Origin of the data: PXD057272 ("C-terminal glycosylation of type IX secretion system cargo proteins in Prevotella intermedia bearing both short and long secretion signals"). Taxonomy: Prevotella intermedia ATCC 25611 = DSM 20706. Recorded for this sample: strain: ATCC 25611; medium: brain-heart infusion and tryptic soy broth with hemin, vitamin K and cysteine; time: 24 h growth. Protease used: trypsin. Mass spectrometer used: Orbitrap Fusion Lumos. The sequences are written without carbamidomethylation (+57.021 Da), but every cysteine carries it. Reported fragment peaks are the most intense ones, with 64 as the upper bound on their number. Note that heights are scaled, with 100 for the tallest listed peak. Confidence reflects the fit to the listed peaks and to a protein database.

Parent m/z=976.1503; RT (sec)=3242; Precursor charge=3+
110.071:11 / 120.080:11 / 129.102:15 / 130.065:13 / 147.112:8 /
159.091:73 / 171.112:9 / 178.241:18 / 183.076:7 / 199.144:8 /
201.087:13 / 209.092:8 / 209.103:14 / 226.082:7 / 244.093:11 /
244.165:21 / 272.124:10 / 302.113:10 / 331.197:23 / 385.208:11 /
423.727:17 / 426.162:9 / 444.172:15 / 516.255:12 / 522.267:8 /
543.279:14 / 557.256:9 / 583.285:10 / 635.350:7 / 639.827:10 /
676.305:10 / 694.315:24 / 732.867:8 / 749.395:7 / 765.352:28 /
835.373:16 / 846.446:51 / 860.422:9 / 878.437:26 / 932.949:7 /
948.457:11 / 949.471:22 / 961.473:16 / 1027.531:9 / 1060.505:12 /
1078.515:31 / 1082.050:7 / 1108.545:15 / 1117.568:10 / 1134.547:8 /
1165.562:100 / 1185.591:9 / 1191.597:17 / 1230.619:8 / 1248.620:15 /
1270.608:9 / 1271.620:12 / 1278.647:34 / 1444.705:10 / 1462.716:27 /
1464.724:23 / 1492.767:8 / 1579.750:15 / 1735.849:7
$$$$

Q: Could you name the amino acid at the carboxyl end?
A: Lysine, written K.

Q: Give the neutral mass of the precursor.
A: Mass (neutral) 2925.429 Da, computed as (m/z − 1.00728) × 3.

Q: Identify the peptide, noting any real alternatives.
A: EAENIHALAELGVDWIGFDFRPDSPK
Reliability: firm

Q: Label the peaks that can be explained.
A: 110.07: Imm-H | 120.08: Imm-F | 129.10: y1-H2O | 147.11: y1 | 159.09: Imm-W | 171.11: int LG | 183.08: b2-H2O | 201.09: b2 | 209.10: int HA | 226.08: int EN-H2O | 244.09: int EN | 244.17: y2 | 272.12: int GVD | 302.11: int DW | 331.20: y3 | 385.21: int ALAE | 423.73: y7^2 | 426.16: b4-H2O | 444.17: b4 | 516.26: int DFRP | 543.28: y5 | 557.26: b5 | 583.29: y10^2 | 639.83: y11^2 | 676.31: b6-H2O | 694.32: b6 | 732.87: y12^2 | 765.35: b7 | 846.45: y7 | 860.42: b8-H2O | 878.44: b8 | 949.47: b9 | 961.47: y8 | 1060.51: b10-H2O | 1078.52: b10 | 1108.55: y9 | 1165.56: y10 | 1185.59: y21^2 | 1191.60: b11 | 1230.62: b12-H2O | 1248.62: b12 | 1278.65: y11 | 1444.71: b14-H2O | 1462.72: b14 | 1464.72: y12 | 1579.75: y13 | 1735.85: y15

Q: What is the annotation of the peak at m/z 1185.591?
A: m/z: 1185.591 | Ion: y21^2 | Description: the last 21 residues (HALAELGVDWIGFDFRPDSPK), charge 2+

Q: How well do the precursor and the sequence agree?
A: The error is -0.2 ppm, given a calculated m/z of 976.1505.

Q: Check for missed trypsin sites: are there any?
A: Missed sites: 0.

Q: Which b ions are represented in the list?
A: b2, b4, b5, b6, b7, b8, b9, b10, b11, b12 and b14.